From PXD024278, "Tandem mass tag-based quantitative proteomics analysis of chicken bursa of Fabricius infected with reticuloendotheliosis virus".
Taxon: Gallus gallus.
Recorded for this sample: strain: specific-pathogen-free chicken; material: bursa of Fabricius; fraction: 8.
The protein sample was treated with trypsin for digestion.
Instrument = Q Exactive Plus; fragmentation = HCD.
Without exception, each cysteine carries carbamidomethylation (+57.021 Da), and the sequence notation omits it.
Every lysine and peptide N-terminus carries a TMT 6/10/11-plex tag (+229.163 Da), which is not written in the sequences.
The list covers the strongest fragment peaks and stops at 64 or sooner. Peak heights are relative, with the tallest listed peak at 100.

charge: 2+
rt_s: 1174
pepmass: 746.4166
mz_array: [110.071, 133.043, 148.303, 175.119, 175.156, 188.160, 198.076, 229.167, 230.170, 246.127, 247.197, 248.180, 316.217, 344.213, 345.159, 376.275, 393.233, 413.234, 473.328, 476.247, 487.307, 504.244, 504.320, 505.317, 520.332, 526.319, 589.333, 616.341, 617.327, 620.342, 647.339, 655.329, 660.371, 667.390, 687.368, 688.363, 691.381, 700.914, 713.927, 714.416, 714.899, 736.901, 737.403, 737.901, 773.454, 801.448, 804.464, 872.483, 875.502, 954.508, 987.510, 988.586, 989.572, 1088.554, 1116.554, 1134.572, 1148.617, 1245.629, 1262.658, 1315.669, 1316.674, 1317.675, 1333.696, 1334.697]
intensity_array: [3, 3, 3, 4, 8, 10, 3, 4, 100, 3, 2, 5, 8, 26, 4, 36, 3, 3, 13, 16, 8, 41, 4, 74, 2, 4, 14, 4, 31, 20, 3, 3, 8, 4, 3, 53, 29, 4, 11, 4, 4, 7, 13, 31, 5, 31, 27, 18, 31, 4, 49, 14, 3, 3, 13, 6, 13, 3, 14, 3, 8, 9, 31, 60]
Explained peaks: 133.043 immonium C(cam); 230.170 cleaved tag; 316.217 a1; 344.213 b1; 345.159 int(CLA); 376.275 y1; 476.247 a2; 487.307 y2-H2O; 504.244 b2; 505.317 y2; 589.333 a3; 617.327 b3; 620.342 y3; 660.371 a4; 688.363 b4; 691.381 y4; 737.403 prec-H2O++; 737.901 prec-NH3++; 773.454 a5; 801.448 b5; 804.464 y5; 872.483 b6; 875.502 y6; 987.510 b7; 988.586 y7; 1088.554 a8; 1116.554 b8; 1148.617 y8
Best candidate: NCLALADEK
Conf.: 0.99
Chemical formula: C58[13C]8H112N14[15N]2O20S | Precursor error: +1.2 ppm | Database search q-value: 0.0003 | Precursor neutral mass: 1490.819 Da | Order not shown by the fragments: none